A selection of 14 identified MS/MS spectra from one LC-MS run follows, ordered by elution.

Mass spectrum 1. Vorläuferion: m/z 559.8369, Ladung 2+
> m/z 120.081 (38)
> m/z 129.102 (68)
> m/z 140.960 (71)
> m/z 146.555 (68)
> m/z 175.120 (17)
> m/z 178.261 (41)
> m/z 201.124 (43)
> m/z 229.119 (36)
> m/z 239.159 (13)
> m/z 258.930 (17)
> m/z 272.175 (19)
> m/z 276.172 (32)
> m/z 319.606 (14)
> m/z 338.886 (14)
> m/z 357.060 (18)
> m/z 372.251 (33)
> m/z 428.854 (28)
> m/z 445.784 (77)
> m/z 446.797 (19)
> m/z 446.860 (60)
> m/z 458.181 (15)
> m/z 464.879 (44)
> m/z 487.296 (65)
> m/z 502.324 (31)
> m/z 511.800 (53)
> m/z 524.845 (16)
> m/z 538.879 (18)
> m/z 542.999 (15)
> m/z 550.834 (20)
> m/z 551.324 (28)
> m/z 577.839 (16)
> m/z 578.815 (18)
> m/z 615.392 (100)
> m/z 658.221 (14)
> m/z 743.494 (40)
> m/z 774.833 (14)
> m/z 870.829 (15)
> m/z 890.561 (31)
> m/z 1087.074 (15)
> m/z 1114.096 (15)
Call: DIFKKSKPR (confident, 99%)
Fragment ions: 175.120 y1+ +R; 272.175 y2+ +P; 487.296 y4+ +SK; 615.392 y5+ +K; 743.494 y6+ +K; 372.251 y6++; 890.561 y7+ +F; 445.784 y7++; 502.324 y8++ +I; 229.119 b2+ +DI; 201.124 a2+; 550.834 p-H2O++; 551.324 p-NH3++; 276.172 int. FK; 120.081 imm F

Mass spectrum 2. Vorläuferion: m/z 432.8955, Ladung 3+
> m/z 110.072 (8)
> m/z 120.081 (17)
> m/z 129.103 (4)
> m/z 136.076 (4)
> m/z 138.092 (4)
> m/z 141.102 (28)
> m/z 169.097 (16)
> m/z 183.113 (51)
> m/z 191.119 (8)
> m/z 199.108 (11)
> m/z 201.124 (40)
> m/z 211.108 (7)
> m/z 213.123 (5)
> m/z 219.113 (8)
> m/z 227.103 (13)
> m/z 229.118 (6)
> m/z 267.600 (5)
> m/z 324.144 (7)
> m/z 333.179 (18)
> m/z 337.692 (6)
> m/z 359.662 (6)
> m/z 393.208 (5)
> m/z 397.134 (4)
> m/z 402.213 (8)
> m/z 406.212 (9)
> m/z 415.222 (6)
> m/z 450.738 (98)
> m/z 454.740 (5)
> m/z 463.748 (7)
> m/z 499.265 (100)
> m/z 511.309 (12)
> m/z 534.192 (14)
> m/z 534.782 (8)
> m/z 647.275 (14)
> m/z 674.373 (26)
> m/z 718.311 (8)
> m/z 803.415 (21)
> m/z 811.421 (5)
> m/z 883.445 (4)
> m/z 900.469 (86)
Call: EVAPPEYHRKA (confident, 99%)
Fragment ions: 511.309 y4+; 674.373 y5+ +Y; 337.692 y5++; 803.415 y6+ +E; 402.213 y6++; 900.469 y7+ +P; 450.738 y7++; 499.265 y8++ +P; 333.179 y8+++; 534.782 y9++ +A; 229.118 b2+ +EV; 393.208 y6-H2O++; 883.445 y7-NH3+; 211.108 b2-H2O+; 201.124 a2+; 141.102 int. AP-CO; 169.097 int. AP; 199.108 int. PE-CO; 227.103 int. PE; 811.421 int. PEYHRK; 110.072 imm H; 136.076 imm Y

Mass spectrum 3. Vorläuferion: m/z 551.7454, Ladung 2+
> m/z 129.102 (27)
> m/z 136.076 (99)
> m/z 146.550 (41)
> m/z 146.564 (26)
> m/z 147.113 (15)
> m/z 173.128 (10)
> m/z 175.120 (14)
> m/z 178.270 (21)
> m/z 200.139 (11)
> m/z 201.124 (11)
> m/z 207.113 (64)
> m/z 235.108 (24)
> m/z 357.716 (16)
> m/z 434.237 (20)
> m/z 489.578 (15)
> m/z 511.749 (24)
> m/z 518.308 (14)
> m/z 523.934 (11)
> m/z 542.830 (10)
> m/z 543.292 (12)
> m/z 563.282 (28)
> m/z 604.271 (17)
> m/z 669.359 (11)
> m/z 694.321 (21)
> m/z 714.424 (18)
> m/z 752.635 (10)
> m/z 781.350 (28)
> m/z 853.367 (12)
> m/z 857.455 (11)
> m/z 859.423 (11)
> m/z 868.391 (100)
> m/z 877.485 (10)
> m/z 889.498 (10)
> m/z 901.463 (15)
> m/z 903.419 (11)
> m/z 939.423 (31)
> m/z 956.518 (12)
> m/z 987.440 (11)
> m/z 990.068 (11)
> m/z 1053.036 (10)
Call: YASSMEGTTR (confident, 99%)
Fragment ions: 175.120 y1+ +R; 434.237 y4+ +GTT; 563.282 y5+ +E; 694.321 y6+ +M; 781.350 y7+ +S; 868.391 y8+ +S; 939.423 y9+ +A; 235.108 b2+ +YA; 207.113 a2+; 136.076 imm Y

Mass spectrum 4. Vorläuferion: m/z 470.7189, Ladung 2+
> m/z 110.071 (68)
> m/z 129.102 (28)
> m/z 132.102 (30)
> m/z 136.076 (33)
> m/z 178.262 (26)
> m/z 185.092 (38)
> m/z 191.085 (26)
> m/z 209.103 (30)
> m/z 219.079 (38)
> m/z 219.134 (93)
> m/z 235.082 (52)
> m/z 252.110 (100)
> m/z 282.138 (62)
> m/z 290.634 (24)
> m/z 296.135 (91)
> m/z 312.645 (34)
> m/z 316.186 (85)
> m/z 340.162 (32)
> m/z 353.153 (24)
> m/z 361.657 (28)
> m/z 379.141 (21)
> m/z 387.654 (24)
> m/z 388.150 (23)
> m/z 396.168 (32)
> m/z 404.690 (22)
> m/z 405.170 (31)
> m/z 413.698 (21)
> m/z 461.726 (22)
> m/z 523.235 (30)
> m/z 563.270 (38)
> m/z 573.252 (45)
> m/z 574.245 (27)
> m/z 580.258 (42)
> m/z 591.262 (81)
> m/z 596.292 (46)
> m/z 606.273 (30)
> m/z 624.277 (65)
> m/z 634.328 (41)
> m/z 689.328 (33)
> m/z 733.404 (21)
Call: NHTTHMSL (confident, 99%)
Fragment ions: 132.102 y1+ +L; 219.134 y2+ +S; 689.328 y6+; 413.698 y7++ +H; 252.110 b2+ +NH; 353.153 b3+ +T; 591.262 b5+ +TH; 296.135 b5++; 361.657 b6++ +M; 405.170 b7++ +S; 404.690 y7-H2O++; 235.082 b2-NH3+; 573.252 b5-H2O+; 396.168 b7-H2O++; 563.270 a5+; 191.085 int. MS-CO; 219.079 int. MS; 340.162 int. HTT; 110.071 imm H

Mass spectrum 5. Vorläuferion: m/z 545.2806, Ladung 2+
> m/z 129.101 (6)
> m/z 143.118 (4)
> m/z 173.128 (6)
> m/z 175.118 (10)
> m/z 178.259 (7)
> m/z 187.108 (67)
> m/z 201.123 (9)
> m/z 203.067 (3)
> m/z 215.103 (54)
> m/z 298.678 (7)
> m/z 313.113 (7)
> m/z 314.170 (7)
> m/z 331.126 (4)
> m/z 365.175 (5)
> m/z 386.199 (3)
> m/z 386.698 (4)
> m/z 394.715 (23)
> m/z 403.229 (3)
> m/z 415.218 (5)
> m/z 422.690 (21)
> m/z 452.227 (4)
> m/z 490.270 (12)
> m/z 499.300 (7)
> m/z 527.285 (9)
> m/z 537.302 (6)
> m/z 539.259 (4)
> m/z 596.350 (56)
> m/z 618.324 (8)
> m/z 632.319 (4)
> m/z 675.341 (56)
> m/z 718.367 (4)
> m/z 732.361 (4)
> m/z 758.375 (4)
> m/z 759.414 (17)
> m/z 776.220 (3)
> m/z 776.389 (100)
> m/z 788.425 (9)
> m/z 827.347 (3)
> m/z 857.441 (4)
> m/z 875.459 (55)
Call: DVVTGQSVER (confident, 99%)
Fragment ions: 175.118 y1+ +R; 403.229 y3+ +VE; 618.324 y5+ +QS; 675.341 y6+ +G; 776.389 y7+ +T; 875.459 y8+ +V; 215.103 b2+ +DV; 314.170 b3+ +V; 415.218 b4+ +T; 386.199 y3-NH3+; 758.375 y7-H2O+; 857.441 y8-H2O+; 187.108 a2+; 173.128 int. VT-CO; 201.123 int. VT

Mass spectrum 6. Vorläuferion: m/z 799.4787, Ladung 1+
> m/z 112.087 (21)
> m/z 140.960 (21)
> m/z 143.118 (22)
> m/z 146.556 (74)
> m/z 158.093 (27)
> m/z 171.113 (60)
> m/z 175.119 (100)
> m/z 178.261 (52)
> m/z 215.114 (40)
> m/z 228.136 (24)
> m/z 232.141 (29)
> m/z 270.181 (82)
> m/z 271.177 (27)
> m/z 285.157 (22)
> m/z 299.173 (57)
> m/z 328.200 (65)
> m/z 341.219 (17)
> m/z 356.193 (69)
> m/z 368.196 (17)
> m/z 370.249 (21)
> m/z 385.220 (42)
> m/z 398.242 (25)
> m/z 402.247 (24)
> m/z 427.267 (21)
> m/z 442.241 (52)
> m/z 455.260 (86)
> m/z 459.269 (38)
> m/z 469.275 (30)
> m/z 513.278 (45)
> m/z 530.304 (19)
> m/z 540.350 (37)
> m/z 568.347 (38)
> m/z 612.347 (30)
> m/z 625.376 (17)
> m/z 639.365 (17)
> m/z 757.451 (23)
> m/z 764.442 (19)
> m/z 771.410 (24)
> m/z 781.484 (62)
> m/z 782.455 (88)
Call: AVVAGGLGR (confident, 99%)
Fragment ions: 175.119 y1+ +R; 232.141 y2+ +G; 402.247 y4+ +GL; 459.269 y5+ +G; 530.304 y6+ +A; 171.113 b2+ +AV; 270.181 b3+ +V; 341.219 b4+ +A; 398.242 b5+ +G; 455.260 b6+ +G; 568.347 b7+ +L; 385.220 y4-NH3+; 442.241 y5-NH3+; 513.278 y6-NH3+; 612.347 y7-NH3+; 143.118 a2+; 370.249 a5+; 427.267 a6+; 540.350 a7+; 782.455 p-NH3+; 228.136 int. VAG; 285.157 int. VAGG; 299.173 int. AGGL; 112.087 imm R-NH3

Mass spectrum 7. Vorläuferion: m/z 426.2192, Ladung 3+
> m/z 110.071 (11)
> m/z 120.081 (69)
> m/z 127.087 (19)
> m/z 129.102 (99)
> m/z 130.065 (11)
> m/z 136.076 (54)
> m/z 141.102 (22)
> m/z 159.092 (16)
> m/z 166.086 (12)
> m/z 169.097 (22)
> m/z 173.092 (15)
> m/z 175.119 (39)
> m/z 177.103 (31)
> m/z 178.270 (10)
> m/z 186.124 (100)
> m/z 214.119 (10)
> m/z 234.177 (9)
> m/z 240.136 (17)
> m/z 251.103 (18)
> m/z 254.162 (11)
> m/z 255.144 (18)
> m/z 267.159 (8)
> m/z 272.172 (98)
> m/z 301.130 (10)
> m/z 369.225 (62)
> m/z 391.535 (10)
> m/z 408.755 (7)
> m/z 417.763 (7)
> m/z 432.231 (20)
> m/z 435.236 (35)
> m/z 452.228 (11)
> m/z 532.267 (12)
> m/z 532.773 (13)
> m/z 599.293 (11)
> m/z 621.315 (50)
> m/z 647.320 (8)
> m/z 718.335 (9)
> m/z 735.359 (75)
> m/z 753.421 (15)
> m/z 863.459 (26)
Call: NVAEKNWYPR (confident, 99%)
Fragment ions: 175.119 y1+ +R; 272.172 y2+ +P; 435.236 y3+ +Y; 621.315 y4+ +W; 735.359 y5+ +N; 863.459 y6+ +K; 432.231 y6++; 532.267 y8++ +AE; 214.119 b2+ +NV; 254.162 y2-H2O+; 255.144 y2-NH3+; 718.335 y5-NH3+; 186.124 a2+; 301.130 int. NW; 136.076 imm Y; 159.092 imm W; 532.773 y8++ isotope

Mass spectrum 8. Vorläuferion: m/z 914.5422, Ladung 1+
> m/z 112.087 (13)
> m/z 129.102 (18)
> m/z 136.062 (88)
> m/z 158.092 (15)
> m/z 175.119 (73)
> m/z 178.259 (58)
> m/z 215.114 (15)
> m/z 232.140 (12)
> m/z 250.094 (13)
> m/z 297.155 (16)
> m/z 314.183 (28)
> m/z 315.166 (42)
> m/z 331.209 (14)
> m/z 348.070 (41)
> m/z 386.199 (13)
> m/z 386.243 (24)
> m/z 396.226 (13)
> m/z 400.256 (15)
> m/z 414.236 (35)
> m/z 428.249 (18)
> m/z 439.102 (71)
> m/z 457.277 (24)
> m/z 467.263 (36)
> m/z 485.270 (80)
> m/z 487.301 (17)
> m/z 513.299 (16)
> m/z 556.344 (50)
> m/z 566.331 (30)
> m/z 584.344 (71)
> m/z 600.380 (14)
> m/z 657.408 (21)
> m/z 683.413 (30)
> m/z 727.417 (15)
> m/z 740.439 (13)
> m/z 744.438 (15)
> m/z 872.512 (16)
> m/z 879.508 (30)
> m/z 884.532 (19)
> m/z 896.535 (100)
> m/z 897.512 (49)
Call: AVSGLGVVGR (confident, 99%)
Fragment ions: 175.119 y1+ +R; 232.140 y2+ +G; 331.209 y3+ +V; 487.301 y5+ +GV; 600.380 y6+ +L; 657.408 y7+ +G; 744.438 y8+ +S; 315.166 b4+; 428.249 b5+ +L; 485.270 b6+ +G; 584.344 b7+ +V; 683.413 b8+ +V; 740.439 b9+ +G; 727.417 y8-NH3+; 467.263 b6-H2O+; 566.331 b7-H2O+; 400.256 a5+; 457.277 a6+; 556.344 a7+; 896.535 p-H2O+; 897.512 p-NH3+; 112.087 imm R-NH3

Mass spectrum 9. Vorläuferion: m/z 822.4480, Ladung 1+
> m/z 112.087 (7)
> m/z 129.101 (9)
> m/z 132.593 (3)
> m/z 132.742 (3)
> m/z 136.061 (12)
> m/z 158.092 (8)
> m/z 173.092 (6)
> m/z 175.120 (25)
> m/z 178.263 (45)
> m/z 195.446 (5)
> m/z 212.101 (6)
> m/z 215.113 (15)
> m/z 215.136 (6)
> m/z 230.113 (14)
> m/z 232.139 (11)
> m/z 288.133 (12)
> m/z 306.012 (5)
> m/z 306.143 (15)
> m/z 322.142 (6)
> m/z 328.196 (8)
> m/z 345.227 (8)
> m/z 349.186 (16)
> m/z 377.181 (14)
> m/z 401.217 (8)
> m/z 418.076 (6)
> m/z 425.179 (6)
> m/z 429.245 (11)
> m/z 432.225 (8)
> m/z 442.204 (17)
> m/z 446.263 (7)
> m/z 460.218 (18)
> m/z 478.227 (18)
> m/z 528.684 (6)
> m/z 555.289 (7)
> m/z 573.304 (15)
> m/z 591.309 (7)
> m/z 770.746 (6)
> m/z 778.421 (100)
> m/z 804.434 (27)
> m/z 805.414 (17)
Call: TAGFTIGR (confident, 99%)
Fragment ions: 175.120 y1+ +R; 232.139 y2+ +G; 345.227 y3+ +I; 446.263 y4+ +T; 173.092 b2+ +TA; 230.113 b3+ +G; 377.181 b4+ +F; 478.227 b5+ +T; 591.309 b6+ +I; 429.245 y4-NH3+; 460.218 b5-H2O+; 573.304 b6-H2O+; 349.186 a4+; 804.434 p-H2O+; 805.414 p-NH3+; 288.133 int. GFT-H2O; 306.143 int. GFT; 112.087 imm R-NH3

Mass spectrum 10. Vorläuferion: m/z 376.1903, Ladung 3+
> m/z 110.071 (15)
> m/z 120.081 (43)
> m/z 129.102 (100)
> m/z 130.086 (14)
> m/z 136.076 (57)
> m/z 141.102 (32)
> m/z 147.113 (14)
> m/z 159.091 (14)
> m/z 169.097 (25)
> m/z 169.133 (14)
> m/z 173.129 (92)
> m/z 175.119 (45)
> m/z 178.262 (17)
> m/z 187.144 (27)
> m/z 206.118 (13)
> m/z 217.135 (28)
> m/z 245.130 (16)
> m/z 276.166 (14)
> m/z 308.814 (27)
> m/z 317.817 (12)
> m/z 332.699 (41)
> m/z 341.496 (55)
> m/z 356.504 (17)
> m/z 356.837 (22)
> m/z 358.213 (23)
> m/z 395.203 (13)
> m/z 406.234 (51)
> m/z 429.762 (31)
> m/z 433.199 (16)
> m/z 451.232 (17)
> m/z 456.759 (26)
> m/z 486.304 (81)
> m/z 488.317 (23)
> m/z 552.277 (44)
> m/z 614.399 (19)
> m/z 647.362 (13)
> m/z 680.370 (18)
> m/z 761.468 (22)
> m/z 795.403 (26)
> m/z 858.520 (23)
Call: SLMDKTFER (confident, 99%)
Fragment ions: 175.119 y1+ +R; 451.232 y3+ +FE; 552.277 y4+ +T; 680.370 y5+ +K; 795.403 y6+ +D; 173.129 a2+; 120.081 imm F

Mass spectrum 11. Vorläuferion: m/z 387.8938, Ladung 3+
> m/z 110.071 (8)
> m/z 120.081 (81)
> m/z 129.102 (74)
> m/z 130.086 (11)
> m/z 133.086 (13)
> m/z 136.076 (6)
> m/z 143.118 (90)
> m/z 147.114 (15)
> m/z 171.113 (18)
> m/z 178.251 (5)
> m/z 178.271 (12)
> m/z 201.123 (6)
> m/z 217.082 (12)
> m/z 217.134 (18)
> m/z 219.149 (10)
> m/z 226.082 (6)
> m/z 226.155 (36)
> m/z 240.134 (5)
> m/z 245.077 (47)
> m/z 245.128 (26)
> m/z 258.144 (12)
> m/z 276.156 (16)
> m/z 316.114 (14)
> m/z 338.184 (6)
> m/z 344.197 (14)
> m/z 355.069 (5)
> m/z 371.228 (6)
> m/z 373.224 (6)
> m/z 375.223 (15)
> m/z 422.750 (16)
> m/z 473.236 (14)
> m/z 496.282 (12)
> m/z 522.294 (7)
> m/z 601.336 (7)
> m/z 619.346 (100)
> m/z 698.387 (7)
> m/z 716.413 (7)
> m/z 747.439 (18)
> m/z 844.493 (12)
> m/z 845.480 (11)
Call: AVFPKPFVEK (confident, 99%)
Fragment ions: 147.114 y1+ +K; 276.156 y2+ +E; 375.223 y3+ +V; 522.294 y4+ +F; 619.346 y5+ +P; 747.439 y6+ +K; 844.493 y7+ +P; 422.750 y7++; 496.282 y8++ +F; 171.113 b2+ +AV; 129.102 y1-H2O+; 130.086 y1-NH3+; 258.144 y2-H2O+; 601.336 y5-H2O+; 143.118 a2+; 217.134 int. FP-CO; 226.155 int. PK; 245.128 int. FP; 344.197 int. VFP; 373.224 int. FPK; 473.236 int. PFVE; 698.387 int. PKPFVE; 120.081 imm F

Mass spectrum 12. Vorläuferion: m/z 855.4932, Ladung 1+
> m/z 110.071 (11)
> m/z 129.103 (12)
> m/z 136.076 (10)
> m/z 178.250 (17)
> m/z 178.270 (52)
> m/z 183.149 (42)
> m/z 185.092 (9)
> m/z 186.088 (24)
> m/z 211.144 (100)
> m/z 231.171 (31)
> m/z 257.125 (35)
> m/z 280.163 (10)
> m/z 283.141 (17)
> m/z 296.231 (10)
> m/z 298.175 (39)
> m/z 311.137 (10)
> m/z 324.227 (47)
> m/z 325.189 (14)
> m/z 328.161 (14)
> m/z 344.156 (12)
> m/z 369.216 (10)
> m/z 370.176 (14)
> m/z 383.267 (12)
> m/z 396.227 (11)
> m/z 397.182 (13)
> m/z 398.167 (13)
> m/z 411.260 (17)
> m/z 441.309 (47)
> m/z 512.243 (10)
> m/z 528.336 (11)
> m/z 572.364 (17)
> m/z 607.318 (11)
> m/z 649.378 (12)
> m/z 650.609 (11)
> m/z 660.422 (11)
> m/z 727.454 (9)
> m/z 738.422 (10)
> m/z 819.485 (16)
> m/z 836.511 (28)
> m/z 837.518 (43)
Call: ANAASPLIV (confident, 99%)
Fragment ions: 231.171 y2+ +IV; 441.309 y4+ +PL; 528.336 y5+ +S; 186.088 b2+ +AN; 257.125 b3+ +A; 328.161 b4+ +A; 512.243 b6+ +SP; 738.422 b8+ +LI; 311.137 b4-NH3+; 397.182 b5-H2O+; 398.167 b5-NH3+; 607.318 b7-H2O+; 280.163 int. SPL-H2O; 298.175 int. SPL; 324.227 int. PLI; 344.156 int. NAAS; 369.216 int. ASPL; 411.260 int. SPLI

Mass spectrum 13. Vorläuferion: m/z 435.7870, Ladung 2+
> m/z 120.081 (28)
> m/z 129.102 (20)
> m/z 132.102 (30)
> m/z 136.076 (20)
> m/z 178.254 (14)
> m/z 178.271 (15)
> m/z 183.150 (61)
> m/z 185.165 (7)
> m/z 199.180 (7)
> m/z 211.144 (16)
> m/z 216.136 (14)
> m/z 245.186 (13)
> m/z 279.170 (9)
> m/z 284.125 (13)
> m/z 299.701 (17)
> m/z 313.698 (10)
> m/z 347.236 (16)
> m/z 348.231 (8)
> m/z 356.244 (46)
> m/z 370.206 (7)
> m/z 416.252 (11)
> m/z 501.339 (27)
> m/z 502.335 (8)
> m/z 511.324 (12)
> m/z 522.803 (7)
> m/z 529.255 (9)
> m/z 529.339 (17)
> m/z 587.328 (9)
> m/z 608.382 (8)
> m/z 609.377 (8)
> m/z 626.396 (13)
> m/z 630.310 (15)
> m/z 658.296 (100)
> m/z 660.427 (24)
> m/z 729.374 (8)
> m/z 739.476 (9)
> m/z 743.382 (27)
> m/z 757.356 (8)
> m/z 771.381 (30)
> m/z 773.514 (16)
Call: KSLSLPIL (fairly confident, 95%)
Fragment ions: 132.102 y1+ +L; 245.186 y2+ +I; 216.136 b2+ +KS; 416.252 b4+ +LS; 529.339 b5+ +L; 626.396 b6+ +P; 313.698 b6++; 739.476 b7+ +I; 511.324 b5-H2O+; 608.382 b6-H2O+; 501.339 a5+

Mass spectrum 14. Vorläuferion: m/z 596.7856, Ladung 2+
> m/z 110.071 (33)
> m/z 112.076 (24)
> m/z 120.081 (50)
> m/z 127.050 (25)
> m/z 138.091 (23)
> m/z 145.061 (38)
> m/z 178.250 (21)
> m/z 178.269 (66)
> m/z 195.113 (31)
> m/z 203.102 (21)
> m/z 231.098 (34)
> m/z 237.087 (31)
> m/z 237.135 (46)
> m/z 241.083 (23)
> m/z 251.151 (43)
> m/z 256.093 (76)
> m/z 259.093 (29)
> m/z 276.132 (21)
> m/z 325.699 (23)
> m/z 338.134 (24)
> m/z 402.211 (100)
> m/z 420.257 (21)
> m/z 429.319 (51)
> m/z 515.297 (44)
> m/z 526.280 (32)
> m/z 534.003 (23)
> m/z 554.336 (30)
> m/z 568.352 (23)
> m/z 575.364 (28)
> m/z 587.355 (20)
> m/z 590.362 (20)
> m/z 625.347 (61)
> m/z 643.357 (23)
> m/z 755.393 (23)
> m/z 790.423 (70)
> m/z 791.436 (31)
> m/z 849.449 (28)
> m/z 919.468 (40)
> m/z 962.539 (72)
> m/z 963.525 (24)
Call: GSEEFQIHVF (confident, 99%)
Fragment ions: 402.211 y3+ +HVF; 515.297 y4+ +I; 643.357 y5+ +Q; 790.423 y6+ +F; 919.468 y7+ +E; 145.061 b2+ +GS; 127.050 b2-H2O+; 256.093 b3-H2O+; 526.280 int. FQIH; 110.071 imm H; 120.081 imm F

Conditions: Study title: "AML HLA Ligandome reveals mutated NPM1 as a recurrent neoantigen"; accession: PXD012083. This sample is of Homo sapiens origin. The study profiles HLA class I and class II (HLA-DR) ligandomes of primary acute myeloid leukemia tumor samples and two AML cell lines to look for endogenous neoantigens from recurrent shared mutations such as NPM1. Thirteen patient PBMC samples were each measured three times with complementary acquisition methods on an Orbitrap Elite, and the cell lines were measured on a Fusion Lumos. Sample conditions: clinical group: acute myeloid leukemia; extract: HLA-bound peptides (immunoprecipitation). Measurement was carried out with no protease digestion. Spectra were acquired by HCD fragmentation.